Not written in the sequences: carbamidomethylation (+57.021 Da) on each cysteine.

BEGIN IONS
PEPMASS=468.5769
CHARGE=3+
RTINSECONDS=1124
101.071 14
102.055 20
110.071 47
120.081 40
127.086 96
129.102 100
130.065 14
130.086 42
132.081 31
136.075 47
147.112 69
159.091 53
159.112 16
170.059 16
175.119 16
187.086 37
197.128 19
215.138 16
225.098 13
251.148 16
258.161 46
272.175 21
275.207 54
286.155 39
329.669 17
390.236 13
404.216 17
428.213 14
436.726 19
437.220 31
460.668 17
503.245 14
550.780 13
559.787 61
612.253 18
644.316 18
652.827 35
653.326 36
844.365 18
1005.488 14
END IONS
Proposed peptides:
* VWLDQKEDDKK (0.99)
Modified residues: none
Calculated monoisotopic mass: 1402.7092 Da
Share of listed intensity explained: 56%
Observed mass: 1402.709 Da
Order not fixed by the main ion series: D4-D8
Labelled peaks:
y_1	147.11
y_2	275.21
y_3	390.24
y_8	1005.49
y_8(2+)	503.25
y_9(2+)	559.79
y_10(2+)	652.83
b_2	286.16
y_1-18	129.10
y_1-17	130.09
y_7-18(2+)	436.73
y_7-17(2+)	437.22
y_9-18(2+)	550.78
y_10-17(2+)	644.32
a_2	258.16
immonium Q	101.07
immonium E	102.06
immonium W	159.09
y_10(2+) M+1	653.33

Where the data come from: Sample from Homo sapiens. Sample conditions: strain: K562; treatment: none (nuclear proteome); extract: nuclear extract, FASP digest; method: label-free, SAX fractionation; fraction: SAX pH 6. The sample was digested using trypsin. Spectra were acquired by HCD fragmentation.